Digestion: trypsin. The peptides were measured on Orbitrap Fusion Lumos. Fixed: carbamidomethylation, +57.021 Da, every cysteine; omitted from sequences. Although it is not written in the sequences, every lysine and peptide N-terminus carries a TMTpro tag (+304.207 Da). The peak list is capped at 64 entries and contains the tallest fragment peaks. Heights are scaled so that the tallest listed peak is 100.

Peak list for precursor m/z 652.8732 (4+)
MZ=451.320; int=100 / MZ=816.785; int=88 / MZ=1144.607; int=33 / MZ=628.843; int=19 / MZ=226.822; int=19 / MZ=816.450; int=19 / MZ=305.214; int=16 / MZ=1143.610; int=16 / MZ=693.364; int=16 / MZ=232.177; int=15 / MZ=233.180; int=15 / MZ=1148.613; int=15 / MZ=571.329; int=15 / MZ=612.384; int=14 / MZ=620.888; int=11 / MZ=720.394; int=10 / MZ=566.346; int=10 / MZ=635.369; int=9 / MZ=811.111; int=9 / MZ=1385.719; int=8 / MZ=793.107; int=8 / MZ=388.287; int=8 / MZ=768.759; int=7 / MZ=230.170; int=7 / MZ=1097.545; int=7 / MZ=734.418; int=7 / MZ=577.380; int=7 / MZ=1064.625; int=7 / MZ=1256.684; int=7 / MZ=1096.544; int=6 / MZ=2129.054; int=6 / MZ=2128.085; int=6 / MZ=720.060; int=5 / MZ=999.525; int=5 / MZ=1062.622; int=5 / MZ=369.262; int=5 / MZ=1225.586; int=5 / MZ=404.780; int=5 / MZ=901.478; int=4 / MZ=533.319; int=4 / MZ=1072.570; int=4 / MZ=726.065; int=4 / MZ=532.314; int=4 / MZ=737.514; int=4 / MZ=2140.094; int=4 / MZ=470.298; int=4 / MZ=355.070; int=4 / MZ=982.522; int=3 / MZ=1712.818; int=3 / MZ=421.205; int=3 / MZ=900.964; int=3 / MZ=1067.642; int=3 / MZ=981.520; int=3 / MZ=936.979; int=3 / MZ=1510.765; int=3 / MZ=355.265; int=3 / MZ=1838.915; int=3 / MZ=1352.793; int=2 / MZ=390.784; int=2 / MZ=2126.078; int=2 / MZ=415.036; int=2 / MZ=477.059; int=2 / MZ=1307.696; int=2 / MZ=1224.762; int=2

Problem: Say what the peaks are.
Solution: 305.214 tag ion; 369.262 b1++; 404.780 b2++; 451.320 y1; 470.298 b3++; 566.346 y2; 571.329 b5++; 612.384 y5++; 628.843 b6++; 693.364 b7++; 720.060 b11+++; 720.394 b11+++ 13C; 734.418 y7++; 737.514 b1; 900.964 y10++; 1256.684 b6; 1352.793 y6; 1385.719 b7

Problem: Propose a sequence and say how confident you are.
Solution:
1. KAMSDDEPKQDK	99%

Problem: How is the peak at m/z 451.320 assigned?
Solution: The peak at m/z 451.320 is assigned to y1, which represents the last residue (K), charge 1+.

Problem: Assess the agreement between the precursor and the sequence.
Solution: The calculated m/z is 652.8744, so the error is -1.8 ppm.

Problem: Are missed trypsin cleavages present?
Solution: Cleavage was missed after K1 and K9, for a total of 2.